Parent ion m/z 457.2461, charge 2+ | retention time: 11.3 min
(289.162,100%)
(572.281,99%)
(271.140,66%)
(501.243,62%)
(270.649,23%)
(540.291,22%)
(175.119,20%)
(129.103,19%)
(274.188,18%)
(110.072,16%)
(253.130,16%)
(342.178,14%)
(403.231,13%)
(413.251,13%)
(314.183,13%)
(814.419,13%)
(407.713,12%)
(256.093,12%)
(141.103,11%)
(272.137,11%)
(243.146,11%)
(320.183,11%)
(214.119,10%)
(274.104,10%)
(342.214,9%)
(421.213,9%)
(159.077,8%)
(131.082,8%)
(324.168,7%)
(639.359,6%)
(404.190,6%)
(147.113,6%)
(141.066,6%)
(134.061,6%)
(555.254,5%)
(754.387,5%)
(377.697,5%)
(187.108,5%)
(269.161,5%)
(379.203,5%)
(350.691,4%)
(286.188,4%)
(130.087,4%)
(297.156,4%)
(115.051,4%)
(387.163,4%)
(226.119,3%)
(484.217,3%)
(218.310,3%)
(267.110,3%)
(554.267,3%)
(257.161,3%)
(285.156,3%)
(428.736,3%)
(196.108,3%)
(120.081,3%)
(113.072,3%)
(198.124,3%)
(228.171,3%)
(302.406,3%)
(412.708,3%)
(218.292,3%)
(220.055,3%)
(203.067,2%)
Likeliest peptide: VK[GG]APDNR (confidence 0.99)
Mods: a diglycine remnant of ubiquitin on K2; Molecular formula: C37H64N14O13; Monoisotopic mass: 912.4777 Da; Precursor error: -0.1 ppm; Matched intensity: 48%; Protein: Dolichyl-diphosphooligosaccharide--protein glycosyltransferase subunit STT3B (STT3B, Q8TCJ2); Residues: 772-778; Species: Homo sapiens; Stretches of unproven order: none
Peak annotations: 289.162 y2; 572.281 y5; 501.243 y4; 175.119 y1; 413.251 b3; 314.183 int(K[GG]A); 814.419 y6; 407.713 y6++; 272.137 y2-NH3; 342.214 b2; 404.190 y3; 555.254 y5-NH3; 286.188 int(K[GG]A-CO); 387.163 y3-NH3; 484.217 y4-NH3; 554.267 y5-H2O

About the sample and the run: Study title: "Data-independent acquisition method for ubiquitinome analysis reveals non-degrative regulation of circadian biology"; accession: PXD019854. The sample analysed here came from Homo sapiens. Experimental condition: strain: U2OS; material: cells; treatment: MG132 (proteasome inhibitor); dose: 10 µM; time: 4 h; medium: DMEM with 10% fetal bovine serum; extract: diGly (K-ε-GG) antibody enrichment; fraction: pool P2. Proteolytic enzyme: trypsin. Acquired on Q Exactive with HCD.